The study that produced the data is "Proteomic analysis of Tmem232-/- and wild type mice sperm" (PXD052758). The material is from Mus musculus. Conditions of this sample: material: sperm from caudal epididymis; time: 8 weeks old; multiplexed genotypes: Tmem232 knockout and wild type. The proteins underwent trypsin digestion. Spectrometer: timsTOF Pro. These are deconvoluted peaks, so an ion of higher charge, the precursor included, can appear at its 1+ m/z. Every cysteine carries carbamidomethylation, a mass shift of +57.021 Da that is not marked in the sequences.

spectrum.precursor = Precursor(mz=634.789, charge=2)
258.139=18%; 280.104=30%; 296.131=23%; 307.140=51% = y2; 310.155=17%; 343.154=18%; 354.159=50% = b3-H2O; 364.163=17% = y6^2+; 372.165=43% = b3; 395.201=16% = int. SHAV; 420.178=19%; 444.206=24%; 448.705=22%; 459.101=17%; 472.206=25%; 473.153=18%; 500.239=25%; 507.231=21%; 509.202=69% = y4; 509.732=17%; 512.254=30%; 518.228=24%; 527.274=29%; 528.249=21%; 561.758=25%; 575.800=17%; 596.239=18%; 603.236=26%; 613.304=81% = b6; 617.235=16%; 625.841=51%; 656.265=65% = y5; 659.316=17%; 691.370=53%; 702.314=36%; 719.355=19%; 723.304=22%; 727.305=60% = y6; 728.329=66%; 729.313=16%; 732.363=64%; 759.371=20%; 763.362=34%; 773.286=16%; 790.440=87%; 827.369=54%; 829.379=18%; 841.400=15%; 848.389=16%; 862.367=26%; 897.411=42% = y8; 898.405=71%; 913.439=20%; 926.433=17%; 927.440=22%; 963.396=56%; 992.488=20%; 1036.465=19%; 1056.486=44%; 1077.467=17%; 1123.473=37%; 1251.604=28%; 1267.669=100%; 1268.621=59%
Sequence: FSHAVAFSDCK (99%)
Mods: only the fixed ones | Molecular formula: C56H81N15O17S | Bonds covered: 5 of 10 | Source protein: Cation channel sperm-associated auxiliary subunit beta (Catsperb, A2RTF1) | Species: Mus musculus | Residues the ladder does not order: F1-H3, A4-V5, S8-D9, C10-K11